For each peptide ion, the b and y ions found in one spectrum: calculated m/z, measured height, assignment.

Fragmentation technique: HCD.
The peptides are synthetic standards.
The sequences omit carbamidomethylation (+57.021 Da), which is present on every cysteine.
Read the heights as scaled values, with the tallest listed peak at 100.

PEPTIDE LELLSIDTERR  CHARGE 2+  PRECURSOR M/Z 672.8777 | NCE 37
175.119 | 36% (y1+) / 243.134 | 100% (b2+) / 331.220 | 15% (y2+) / 338.672 | 2% (y5++) /
356.218 | 31% (b3+) / 395.214 | 3% (y6++) / 438.730 | 7% (y7++) / 469.302 | 2% (b4+) /
495.272 | 10% (y8++) / 551.814 | 25% (y9++) / 556.334 | 2% (b5+) / 561.310 | 19% (y4+) /
616.336 | 9% (y10++) / 676.337 | 6% (y5+) / 789.421 | 3% (y6+) / 876.453 | 12% (y7+) /
989.537 | 6% (y8+) / 1102.621 | 2% (y9+) / 1170.636 | 2% (b10+)

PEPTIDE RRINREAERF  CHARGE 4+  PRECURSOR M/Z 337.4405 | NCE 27
157.108 | 34% (b2++) / 166.086 | 18% (y1+) / 213.650 | 12% (b3++) / 232.817 | 49% (b5+++) /
261.637 | 5% (y4++) / 270.672 | 32% (b4++) / 275.832 | 19% (b6+++) / 299.511 | 5% (b7+++) /
313.210 | 6% (b2+) / 322.187 | 58% (y2+) / 342.525 | 43% (b8+++) / 345.517 | 11% (y8+++) /
348.722 | 9% (b5++) / 397.551 | 20% (y9+++) / 404.209 | 23% (y6++) / 451.230 | 95% (y3+) /
461.230 | 100% (y7++) / 513.284 | 19% (b8++) / 517.773 | 53% (y8++) / 522.267 | 90% (y4+) /
651.310 | 39% (y5+)

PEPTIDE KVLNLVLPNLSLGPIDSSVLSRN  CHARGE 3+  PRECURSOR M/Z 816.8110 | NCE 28
133.061 | 22% (y1+) / 289.162 | 10% (y2+) / 341.255 | 6% (b3+) / 376.194 | 34% (y3+) /
439.297 | 6% (b8++) / 489.278 | 34% (y4+) / 496.319 | 7% (b9++) / 544.291 | 84% (y10++) /
552.861 | 21% (b10++) / 568.382 | 13% (b5+) / 572.801 | 42% (y11++) / 588.346 | 19% (y5+) /
596.377 | 18% (b11++) / 629.344 | 12% (y12++) / 667.450 | 37% (b6+) / 675.378 | 25% (y6+) /
681.429 | 10% (b13++) / 729.402 | 6% (y14++) / 762.410 | 45% (y7+) / 780.534 | 100% (b7+) /
834.949 | 21% (y16++) / 877.437 | 67% (y8+) / 891.491 | 13% (y17++) / 990.521 | 10% (y9+) /
991.630 | 36% (b9+) / 1087.574 | 90% (y10+) / 1104.714 | 13% (b10+) / 1144.596 | 98% (y11+) /
1191.746 | 19% (b11+) / 1257.680 | 15% (y12+) / 1304.830 | 18% (b12+) / 1344.712 | 9% (y13+) /
1361.851 | 13% (b13+)

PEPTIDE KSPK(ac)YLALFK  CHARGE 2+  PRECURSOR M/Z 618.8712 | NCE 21
147.113 | 17% (y1+) / 216.134 | 23% (b2+) / 294.181 | 25% (y2+) / 407.265 | 3% (y3+) /
478.302 | 4% (y4+) / 511.308 | 100% (y8++) / 545.818 | 11% (b9++) / 554.824 | 73% (y9++) /
754.450 | 8% (y6+) / 759.440 | 3% (b6+) / 830.477 | 8% (b7+) / 943.561 | 32% (b8+) /
1021.608 | 65% (y8+) / 1090.630 | 25% (b9+) / 1108.640 | 72% (y9+)

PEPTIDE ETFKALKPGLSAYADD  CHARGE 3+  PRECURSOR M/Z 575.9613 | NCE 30
134.045 | 100% (y1+) / 231.098 | 33% (b2+) / 249.072 | 76% (y2+) / 320.109 | 4% (y3+) /
378.166 | 5% (b3+) / 506.261 | 6% (b4+) / 577.298 | 16% (b5+) / 586.837 | 2% (b11++) /
622.356 | 21% (b12++) / 674.859 | 2% (y13++) / 690.382 | 42% (b6+) / 703.888 | 16% (b13++) /
739.406 | 12% (b14++) / 748.393 | 2% (y14++) / 796.920 | 27% (b15++) / 818.477 | 8% (b7+) /
972.551 | 4% (b9+) / 1085.635 | 3% (b10+) / 1243.704 | 1% (b12+)

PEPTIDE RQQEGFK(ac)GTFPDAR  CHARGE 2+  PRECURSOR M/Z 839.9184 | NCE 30
175.119 | 7% (y1+) / 246.156 | 100% (y2+) / 285.167 | 1% (b2+) / 458.236 | 3% (y4+) /
542.268 | 6% (b4+) / 605.304 | 1% (y5+) / 746.358 | 2% (b6+) / 763.373 | 3% (y7+) /
916.464 | 2% (b7+) / 1074.533 | 3% (b9+) / 1137.569 | 7% (y10+) / 1221.601 | 8% (b10+) /
1433.681 | 69% (b12+) / 1504.718 | 3% (b13+) / 1522.729 | 4% (y13+)

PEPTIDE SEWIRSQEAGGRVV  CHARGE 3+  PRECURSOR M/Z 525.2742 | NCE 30
118.086 | 4% (y1+) / 217.082 | 16% (b2+) / 403.161 | 4% (b3+) / 430.277 | 2% (y4+) /
487.299 | 15% (y5+) / 529.789 | 15% (y10++) / 558.336 | 10% (y6+) / 586.331 | 32% (y11++) /
672.346 | 2% (b5+) / 679.370 | 100% (y12++) / 687.378 | 5% (y7+) / 728.868 | 3% (b13++) /
743.892 | 2% (y13++) / 887.437 | 2% (b7+) / 902.469 | 2% (y9+) / 1016.480 | 1% (b8+)

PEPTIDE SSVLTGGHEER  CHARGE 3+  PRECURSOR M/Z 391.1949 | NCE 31
175.071 | 23% (b2+) / 175.119 | 21% (y1+) / 274.140 | 3% (b3+) / 285.635 | 23% (y4++) /
304.162 | 11% (y2+) / 314.146 | 18% (y5++) / 342.657 | 51% (y6++) / 393.180 | 100% (y7++) /
433.204 | 20% (y3+) / 449.723 | 34% (y8++) / 499.257 | 3% (y9++) / 570.263 | 11% (y4+) /
627.284 | 13% (y5+) / 684.306 | 70% (y6+) / 785.354 | 73% (y7+) / 898.438 | 11% (y8+)

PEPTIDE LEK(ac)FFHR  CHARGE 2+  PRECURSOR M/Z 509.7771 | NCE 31
175.119 | 36% (y1+) / 243.134 | 24% (b2+) / 303.661 | 2% (y4++) / 312.178 | 33% (y2+) /
388.714 | 53% (y5++) / 413.239 | 33% (b3+) / 453.235 | 24% (y6++) / 459.246 | 53% (y3+) /
560.308 | 3% (b4+) / 606.315 | 99% (y4+) / 776.420 | 100% (y5+) / 844.435 | 2% (b6+) /
905.463 | 40% (y6+)